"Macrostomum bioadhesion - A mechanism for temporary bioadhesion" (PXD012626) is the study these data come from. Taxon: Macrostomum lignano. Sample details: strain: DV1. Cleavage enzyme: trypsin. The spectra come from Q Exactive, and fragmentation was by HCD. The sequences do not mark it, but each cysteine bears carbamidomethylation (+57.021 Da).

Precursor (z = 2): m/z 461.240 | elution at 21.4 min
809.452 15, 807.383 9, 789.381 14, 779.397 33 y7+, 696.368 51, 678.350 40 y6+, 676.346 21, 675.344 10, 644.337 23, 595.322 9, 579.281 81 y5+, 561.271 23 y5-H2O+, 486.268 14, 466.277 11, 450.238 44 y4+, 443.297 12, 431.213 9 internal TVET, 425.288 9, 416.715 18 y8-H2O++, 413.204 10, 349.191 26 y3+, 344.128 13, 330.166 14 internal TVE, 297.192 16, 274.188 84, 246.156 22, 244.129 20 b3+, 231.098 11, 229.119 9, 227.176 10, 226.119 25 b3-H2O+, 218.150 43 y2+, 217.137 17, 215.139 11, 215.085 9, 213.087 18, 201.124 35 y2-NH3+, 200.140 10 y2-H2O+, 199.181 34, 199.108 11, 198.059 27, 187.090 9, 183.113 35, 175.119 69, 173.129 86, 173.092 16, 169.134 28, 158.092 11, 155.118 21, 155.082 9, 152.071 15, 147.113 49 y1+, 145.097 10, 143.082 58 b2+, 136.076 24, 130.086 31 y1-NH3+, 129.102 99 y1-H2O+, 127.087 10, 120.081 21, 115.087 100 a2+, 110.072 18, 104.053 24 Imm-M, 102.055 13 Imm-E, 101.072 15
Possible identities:
1) AATVETMAK	0.99
Molecular formula: C38H68N10O14S | Precursor neutral mass: 920.465 Da | Residues whose order the peaks leave open: none